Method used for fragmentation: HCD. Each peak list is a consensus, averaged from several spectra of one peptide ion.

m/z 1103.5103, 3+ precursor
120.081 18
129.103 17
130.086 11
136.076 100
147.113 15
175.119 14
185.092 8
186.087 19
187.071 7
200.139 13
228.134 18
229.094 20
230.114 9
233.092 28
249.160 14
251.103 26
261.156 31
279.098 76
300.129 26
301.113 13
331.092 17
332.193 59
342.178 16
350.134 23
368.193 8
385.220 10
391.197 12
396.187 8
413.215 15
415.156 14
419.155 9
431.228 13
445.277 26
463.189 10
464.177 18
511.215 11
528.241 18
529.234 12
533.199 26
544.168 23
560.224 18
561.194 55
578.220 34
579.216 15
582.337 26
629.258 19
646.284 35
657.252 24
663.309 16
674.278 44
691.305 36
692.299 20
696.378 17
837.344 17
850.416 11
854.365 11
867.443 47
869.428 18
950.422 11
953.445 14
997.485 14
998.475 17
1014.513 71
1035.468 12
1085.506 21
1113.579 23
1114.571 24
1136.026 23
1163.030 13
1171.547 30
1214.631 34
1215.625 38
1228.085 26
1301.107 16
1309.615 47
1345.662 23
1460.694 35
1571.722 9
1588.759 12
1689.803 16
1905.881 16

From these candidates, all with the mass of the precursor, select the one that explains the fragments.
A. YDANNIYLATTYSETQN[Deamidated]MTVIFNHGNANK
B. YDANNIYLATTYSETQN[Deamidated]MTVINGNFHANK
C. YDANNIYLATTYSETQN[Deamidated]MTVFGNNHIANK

Which one? C, YDANNIYLATTYSETQN[Deamidated]MTVFGNNHIANK. Matching the b and y ions to the spectrum gives 23 for A, 23 for B and 27 for C.

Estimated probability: 99%
Matched peaks:
immonium F	120.081
y1-H2O	129.103
y1-NH3	130.086
immonium Y	136.076
y1	147.113
int(AN)	186.087
int(DA)	187.071
int(NI-CO)	200.139
int(NI)	228.134
int(NN)	229.094
int(TQ)	230.114
int(MT)	233.092
a2	251.103
y2	261.156
b2	279.098
int(ANN)	300.129
int(DAN)	301.113
y3	332.193
int(NNI)	342.178
b3	350.134
int(NIY)	391.197
int(ANNI)	413.215
int(DANN)	415.156
y4	445.277
b4	464.177
b5-NH3	561.194
b5	578.220
b5 isotope	579.216
y5	582.337
a6	663.309
b6-NH3	674.278
b6	691.305
b6 isotope	692.299
y6	696.378
b7-NH3	837.344
y8-NH3	850.416
b7	854.365
y8	867.443
b8-NH3	950.422
y17 2+	953.445
y9-NH3	997.485
y9-NH3 isotope	998.475
y9	1014.513
y19 2+	1085.506
y10	1113.579
y10 isotope	1114.571
y20 2+	1136.026
y21-NH3 2+	1163.030
y21 2+	1171.547
y11	1214.631
y11 isotope	1215.625
y22 2+	1228.085
y23-NH3 2+	1301.107
y23 2+	1309.615
y12	1345.662
y13	1460.694
y14-NH3	1571.722
y14	1588.759
y15	1689.803
y17	1905.881